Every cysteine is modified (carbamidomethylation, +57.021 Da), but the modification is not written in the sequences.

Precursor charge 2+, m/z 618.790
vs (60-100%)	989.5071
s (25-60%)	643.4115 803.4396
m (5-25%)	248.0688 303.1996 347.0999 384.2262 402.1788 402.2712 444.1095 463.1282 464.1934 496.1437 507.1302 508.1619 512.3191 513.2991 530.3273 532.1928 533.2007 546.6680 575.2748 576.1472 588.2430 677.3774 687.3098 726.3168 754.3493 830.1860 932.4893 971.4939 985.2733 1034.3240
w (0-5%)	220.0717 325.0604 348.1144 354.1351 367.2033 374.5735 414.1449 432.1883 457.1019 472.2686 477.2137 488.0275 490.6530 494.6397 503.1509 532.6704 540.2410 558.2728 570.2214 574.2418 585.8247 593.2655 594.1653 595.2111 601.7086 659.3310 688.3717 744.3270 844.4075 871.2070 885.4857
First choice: SCGECIQVGVK
Estimated probability: 0.99
Calculated monoisotopic mass: 1235.5638 Da
Explained intensity: 60%
Observed mass: 1235.565 Da
Fragment ions:
220.0717 a2
248.0688 b2
303.1996 y3
347.0999 CGE internal
384.2262 QVGV internal
402.1788 CIQ internal
402.2712 y4
507.1302 CGEC internal
513.2991 y5-NH3
530.3273 y5
575.2748 y10^2
576.1472 b5-H2O
594.1653 b5
643.4115 y6
803.4396 y7
932.4893 y8
971.4939 y9-H2O
989.5071 y9

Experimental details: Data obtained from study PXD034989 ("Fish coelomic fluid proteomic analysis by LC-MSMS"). The peptides come from proteins digested with trypsin. Spectra were acquired on timsTOF Pro.